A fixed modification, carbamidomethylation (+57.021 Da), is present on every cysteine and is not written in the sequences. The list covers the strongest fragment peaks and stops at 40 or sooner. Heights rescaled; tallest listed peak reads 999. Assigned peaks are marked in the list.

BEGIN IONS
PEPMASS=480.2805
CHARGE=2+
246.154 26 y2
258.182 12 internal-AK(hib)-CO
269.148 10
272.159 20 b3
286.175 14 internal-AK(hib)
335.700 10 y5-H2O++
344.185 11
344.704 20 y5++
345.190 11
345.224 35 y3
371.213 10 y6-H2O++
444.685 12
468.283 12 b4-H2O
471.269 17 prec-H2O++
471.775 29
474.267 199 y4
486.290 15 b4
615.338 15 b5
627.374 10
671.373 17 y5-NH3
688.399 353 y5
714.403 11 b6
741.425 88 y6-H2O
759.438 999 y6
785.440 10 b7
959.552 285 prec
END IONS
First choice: SLAK(hib)EVAR
Conf.: strong, 90%
Modified residues: hydroxyisobutyrylation on K4
Formula: C41H74N12O14
Explained intensity: 96%
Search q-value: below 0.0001
Protein: 3-oxoacyl-[acyl-carrier-protein] reductase (Cbr4, Q91VT4)
Position in protein: 160-167
Species: Mus musculus
Measured neutral mass: 958.546 Da
Order taken from the database: S1-L2

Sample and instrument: Sample: Mus musculus. Sample details: material: kidney. The proteins had been digested by trypsin. Data were collected on timsTOF Pro. Multiply charged fragments may be listed at their singly charged m/z, since the data were charge-deconvoluted.